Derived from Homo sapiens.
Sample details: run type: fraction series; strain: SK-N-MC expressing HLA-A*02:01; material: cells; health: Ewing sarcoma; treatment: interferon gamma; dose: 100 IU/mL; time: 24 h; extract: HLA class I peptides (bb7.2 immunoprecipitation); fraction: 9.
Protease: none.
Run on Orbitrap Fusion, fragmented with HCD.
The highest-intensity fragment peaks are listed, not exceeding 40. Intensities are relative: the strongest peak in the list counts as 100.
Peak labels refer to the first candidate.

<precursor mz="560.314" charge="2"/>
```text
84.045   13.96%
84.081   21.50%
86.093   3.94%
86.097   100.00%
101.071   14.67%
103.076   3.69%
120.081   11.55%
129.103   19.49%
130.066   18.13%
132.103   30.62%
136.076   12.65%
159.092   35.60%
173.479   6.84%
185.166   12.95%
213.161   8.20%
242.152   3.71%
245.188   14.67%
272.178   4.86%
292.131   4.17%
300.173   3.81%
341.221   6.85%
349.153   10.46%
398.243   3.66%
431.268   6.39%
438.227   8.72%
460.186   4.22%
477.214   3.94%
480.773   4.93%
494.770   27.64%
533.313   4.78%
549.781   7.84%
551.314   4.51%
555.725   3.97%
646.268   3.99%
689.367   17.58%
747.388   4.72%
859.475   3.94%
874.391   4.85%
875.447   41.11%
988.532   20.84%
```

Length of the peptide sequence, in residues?
It has 9 residues.

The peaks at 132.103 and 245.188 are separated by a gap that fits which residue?
Peak-to-peak difference 113.085; matches leucine or isoleucine (L/I), residue mass 113.084.

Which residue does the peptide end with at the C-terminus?
Leucine or isoleucine (L/I).

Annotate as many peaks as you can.
86.097: imm. L/I | 875.447: b7 | 159.092: imm. W | 132.103: y1 | 988.532: b8 | 689.367: b6 | 101.071: imm. Q | 245.188: y2 | 84.045: imm. Q-NH3 | 185.166: a2 | 136.076: imm. Y | 349.153: QGY internal | 213.161: b2 | 341.221: b3 | 431.268: y3 | 272.178: WL-CO internal | 551.314: precursor-H2O++ | 292.131: YQ internal | 477.214: QGYQ internal | 300.173: WL internal | 242.152: LQ internal | 398.243: b4

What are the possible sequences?
- VLQGYQWLL (almost certain)

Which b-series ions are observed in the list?
b2, b3, b4, b6, b7 and b8.